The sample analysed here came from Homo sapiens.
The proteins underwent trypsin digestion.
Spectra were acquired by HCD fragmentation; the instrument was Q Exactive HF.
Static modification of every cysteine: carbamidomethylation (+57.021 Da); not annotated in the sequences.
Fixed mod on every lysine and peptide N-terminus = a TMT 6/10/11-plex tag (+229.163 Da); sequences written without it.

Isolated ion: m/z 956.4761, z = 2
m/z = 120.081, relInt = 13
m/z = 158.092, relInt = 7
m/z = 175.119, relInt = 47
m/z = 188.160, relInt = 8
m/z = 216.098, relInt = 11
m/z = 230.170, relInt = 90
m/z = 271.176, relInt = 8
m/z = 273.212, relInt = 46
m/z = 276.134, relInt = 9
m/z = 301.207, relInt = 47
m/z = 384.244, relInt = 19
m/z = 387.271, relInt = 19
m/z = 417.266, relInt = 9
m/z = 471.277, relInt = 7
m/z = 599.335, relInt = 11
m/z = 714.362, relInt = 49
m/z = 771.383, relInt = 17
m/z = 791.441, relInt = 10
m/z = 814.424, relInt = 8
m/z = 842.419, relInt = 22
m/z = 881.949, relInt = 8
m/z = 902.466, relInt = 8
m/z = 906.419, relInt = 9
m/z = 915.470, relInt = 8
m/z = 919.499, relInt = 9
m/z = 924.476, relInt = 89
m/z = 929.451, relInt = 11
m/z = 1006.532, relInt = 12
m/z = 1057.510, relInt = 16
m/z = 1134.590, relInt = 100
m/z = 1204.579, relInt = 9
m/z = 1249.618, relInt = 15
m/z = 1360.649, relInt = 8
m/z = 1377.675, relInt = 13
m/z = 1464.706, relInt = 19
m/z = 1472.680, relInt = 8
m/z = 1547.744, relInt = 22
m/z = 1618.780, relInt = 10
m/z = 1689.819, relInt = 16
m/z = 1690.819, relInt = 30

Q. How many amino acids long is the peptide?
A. 15 amino acid residues.

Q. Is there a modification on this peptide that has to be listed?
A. Yes, the peptide bears oxidation on M2.

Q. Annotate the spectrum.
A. 175.119 y1 +R, 387.271 y3 +VI, 791.441 y6 +FQE, 919.499 y7 +Q, 1006.532 y8 +S, 1134.590 y10 +GA, 1249.618 y11 +D, 1377.675 y12 +Q, 1464.706 y13 +S, 301.207 b1 +A, 906.419 b7, 158.092 y1-NH3, 271.176 y2-NH3, 902.466 y7-NH3, 1360.649 y12-NH3, 1547.744 y14-CH4SO, 384.244 b2-CH4SO, 471.277 b3-CH4SO, 599.335 b4-CH4SO, 714.362 b5-CH4SO, 771.383 b6-CH4SO, 842.419 b7-CH4SO, 929.451 b8-CH4SO, 1057.510 b9-CH4SO, 1204.579 b10-CH4SO, 273.212 a1, 924.476 parent-CH4SO²⁺, 216.098 internal-SQ, 276.134 internal-QF, 120.081 Imm-F, 230.170 cleaved tag

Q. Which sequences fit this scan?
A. {"AM[Oxidation]SQDGASQFQEVIR": "confident, 99%"}

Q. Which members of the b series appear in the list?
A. b1 and b7.

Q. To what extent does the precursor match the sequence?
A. A theoretical m/z of 956.4752 puts the error at +0.9 ppm.

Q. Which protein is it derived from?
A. UTP--glucose-1-phosphate uridylyltransferase (UGP2, Q16851), residues 11 to 25.